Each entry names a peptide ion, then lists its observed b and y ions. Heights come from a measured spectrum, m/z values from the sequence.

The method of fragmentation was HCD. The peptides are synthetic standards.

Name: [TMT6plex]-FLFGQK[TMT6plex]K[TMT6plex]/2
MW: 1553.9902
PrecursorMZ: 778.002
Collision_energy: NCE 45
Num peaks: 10
376.276 75 y1
377.239 100 b1
490.323 53 b2
637.391 23 b3
694.413 12 b4
733.534 15 y2
822.471 8 b5
918.614 26 y4
1065.682 12 y5
1179.729 8 b6

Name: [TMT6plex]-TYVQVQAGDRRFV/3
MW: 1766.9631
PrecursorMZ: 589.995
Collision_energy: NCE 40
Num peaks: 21
118.086 2 y1
265.155 2 y2
289.182 56 y4^2
331.218 21 b1
375.206 2 y6^2
410.725 4 y7^2
421.256 9 y3
474.754 4 y8^2
494.281 86 b2
524.288 3 y9^2
577.357 22 y4
588.318 6 y10^2
593.350 100 b3
637.852 5 y11^2
674.365 4 b10^2
719.383 8 y12^2
721.408 82 b4
749.405 3 y6
820.477 20 b5
948.535 5 b6
1191.621 9 b9

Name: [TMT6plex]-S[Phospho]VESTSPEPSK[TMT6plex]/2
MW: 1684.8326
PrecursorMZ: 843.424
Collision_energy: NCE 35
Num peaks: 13
376.276 26 y1
397.169 15 b1
463.308 7 y2
560.361 100 y3
625.280 11 b3
689.403 5 y4
786.456 57 y5
873.488 23 y6
974.536 10 y7
1061.568 22 y8
1126.487 5 b8
1190.610 8 y9
1289.679 7 y10

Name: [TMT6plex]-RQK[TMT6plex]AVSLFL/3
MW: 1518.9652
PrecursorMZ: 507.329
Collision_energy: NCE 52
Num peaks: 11
132.102 69 y1
193.639 15 b1^2
257.669 8 b2^2
279.170 30 y2
386.271 83 b1
436.298 49 b3^2
471.816 100 b4^2
514.330 59 b2
521.350 52 b5^2
564.866 21 b6^2
942.625 11 b4

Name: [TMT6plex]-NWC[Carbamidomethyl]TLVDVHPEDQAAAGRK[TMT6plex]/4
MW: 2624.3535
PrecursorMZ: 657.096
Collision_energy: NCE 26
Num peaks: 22
376.276 1 y1
424.568 2 y10^3
465.788 6 y7^2
470.255 13 y11^3
503.277 22 y12^3
541.620 4 y13^3
574.643 3 y14^3
587.823 1 y9^2
612.337 2 y15^3
636.349 100 y10^2
677.842 21 b9^2
690.323 1 b3
704.878 14 y11^2
754.413 3 y12^2
791.371 3 b4
811.926 7 y13^2
848.404 2 b12^2
861.460 3 y14^2
904.455 3 b5
1003.523 1 b6
1118.550 10 b7
1217.619 4 b8

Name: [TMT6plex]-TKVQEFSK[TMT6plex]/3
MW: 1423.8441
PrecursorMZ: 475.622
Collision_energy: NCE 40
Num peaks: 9
376.276 44 y1
459.313 100 b2
463.308 68 y2
558.381 22 b3
610.376 35 y3
686.440 5 b4
739.419 21 y4
815.482 2 b5
867.477 2 y5

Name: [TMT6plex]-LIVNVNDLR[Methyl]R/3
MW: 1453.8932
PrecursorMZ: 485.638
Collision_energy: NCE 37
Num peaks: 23
173.121 2 y2^2
175.119 45 y1
229.664 100 y3^2
287.177 4 y4^2
343.254 36 b1
344.198 4 y5^2
345.236 1 y2
393.733 4 y6^2
450.754 4 y7^2
456.338 68 b2
458.320 7 y3
500.288 9 y8^2
555.407 34 b3
556.830 12 y9^2
573.347 2 y4
640.898 7 b9^2
669.450 34 b4
687.390 3 y5
768.518 4 b5
882.561 1 b6
900.501 1 y7
997.588 8 b7
999.569 2 y8

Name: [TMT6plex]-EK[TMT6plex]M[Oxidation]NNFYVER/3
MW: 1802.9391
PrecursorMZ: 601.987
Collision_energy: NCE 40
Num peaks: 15
175.119 100 y1
304.162 8 y2
358.739 12 b2^2
359.213 14 b1
403.230 9 y3
432.257 2 b3^2
489.278 4 b4^2
546.300 14 b5^2
566.293 14 y4
619.834 12 b6^2
701.365 4 b7^2
713.362 20 y5
750.900 2 b8^2
827.405 10 y6
941.448 14 y7